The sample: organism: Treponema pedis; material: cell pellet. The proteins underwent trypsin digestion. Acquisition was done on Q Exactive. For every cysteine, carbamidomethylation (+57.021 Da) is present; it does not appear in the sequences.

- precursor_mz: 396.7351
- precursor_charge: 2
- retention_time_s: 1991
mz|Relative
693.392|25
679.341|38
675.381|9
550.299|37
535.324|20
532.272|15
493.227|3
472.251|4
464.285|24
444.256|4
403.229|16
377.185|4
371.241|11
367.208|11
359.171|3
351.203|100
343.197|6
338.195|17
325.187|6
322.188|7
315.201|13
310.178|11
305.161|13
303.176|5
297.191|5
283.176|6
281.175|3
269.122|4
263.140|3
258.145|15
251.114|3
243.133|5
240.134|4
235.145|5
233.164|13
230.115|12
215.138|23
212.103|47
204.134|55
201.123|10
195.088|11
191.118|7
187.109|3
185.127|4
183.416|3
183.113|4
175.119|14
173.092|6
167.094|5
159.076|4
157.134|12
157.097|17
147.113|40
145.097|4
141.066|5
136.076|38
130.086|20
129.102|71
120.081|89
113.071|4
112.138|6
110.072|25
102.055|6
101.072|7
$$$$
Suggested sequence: VGTAIFGK (high)
Modifications: none
Chemical formula: C37H61N9O10
Theoretical neutral mass: 791.4541 Da
Cleavages seen: 7 of 7
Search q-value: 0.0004
Protein: Pyridoxal phosphate homeostasis protein (TPE_0398, S6A7Y5)
Protein positions: 222-229
Neutral mass: 791.456 Da
Stretches of unproven order: none
Fragment matches: 120.08 = imm. F | 129.10 = a(2) | 130.09 = y(1)-NH3 | 141.07 = GT-H2O internal | 145.10 = TA-CO internal | 147.11 = y(1) | 157.10 = b(2) | 157.13 = AI-CO internal | 159.08 = GT internal | 173.09 = TA internal | 185.13 = AI internal | 187.11 = y(2)-NH3 | 204.13 = y(2) | 212.10 = GTA-H2O internal | 230.12 = GTA internal | 240.13 = b(3)-H2O | 258.15 = b(3) | 310.18 = y(6)-NH3(2+) | 338.20 = y(7)-H2O(2+) | 343.20 = GTAI internal | 351.20 = y(3) | 464.29 = y(4) | 535.32 = y(5) | 675.38 = y(7)-H2O | 693.39 = y(7)